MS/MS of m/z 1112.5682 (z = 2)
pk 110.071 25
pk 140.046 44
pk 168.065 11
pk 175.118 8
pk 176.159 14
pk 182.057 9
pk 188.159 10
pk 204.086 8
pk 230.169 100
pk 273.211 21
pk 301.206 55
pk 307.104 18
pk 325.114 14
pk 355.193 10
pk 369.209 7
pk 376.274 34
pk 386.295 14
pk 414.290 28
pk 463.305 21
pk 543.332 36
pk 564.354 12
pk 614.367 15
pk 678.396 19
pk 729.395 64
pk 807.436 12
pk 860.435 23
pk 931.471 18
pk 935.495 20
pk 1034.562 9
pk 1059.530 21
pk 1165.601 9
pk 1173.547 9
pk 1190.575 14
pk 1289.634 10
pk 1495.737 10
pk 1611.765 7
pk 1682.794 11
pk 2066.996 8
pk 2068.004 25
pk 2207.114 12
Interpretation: [TMT6plex]-AIEADMAQMVQENTSK[TMT6plex]
Certainty: confident, 99%
Modified residues: a TMT 6/10/11-plex tag on the N-terminus and a TMT 6/10/11-plex tag on K16
Monoisotopic mass: 2223.1281 Da
Precursor mass error: -2.8 ppm
Intensity explained: 70%
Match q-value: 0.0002
Order taken from the database: none
Ion assignments:
pk 110.071 25 unknown
pk 140.046 44 unknown
pk 168.065 11 unknown
pk 175.118 8 unknown
pk 176.159 14 unknown
pk 182.057 9 unknown
pk 188.159 10 unknown
pk 204.086 8 unknown
pk 230.169 100 cleaved tag
pk 273.211 21 a1
pk 301.206 55 b1
pk 307.104 18 unknown
pk 325.114 14 unknown
pk 355.193 10 unknown
pk 369.209 7 unknown
pk 376.274 34 y1
pk 386.295 14 a2
pk 414.290 28 b2
pk 463.305 21 y2
pk 543.332 36 b3
pk 564.354 12 y3
pk 614.367 15 b4
pk 678.396 19 y4
pk 729.395 64 b5
pk 807.436 12 y5
pk 860.435 23 b6
pk 931.471 18 b7
pk 935.495 20 y6
pk 1034.562 9 y7
pk 1059.530 21 b8
pk 1165.601 9 y8
pk 1173.547 9 b9-NH3
pk 1190.575 14 b9
pk 1289.634 10 b10
pk 1495.737 10 y11
pk 1611.765 7 unknown
pk 1682.794 11 unknown
pk 2066.996 8 unknown
pk 2068.004 25 unknown
pk 2207.114 12 unknown

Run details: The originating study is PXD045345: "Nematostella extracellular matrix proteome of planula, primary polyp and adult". The sample material stems from Nematostella vectensis. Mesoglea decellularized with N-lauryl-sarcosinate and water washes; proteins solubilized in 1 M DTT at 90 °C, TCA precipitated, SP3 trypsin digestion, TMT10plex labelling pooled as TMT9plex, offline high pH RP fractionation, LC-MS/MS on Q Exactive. Sample conditions: material: decellularized mesoglea (extracellular matrix). Digestion protease: trypsin. Spectrometer: Q Exactive.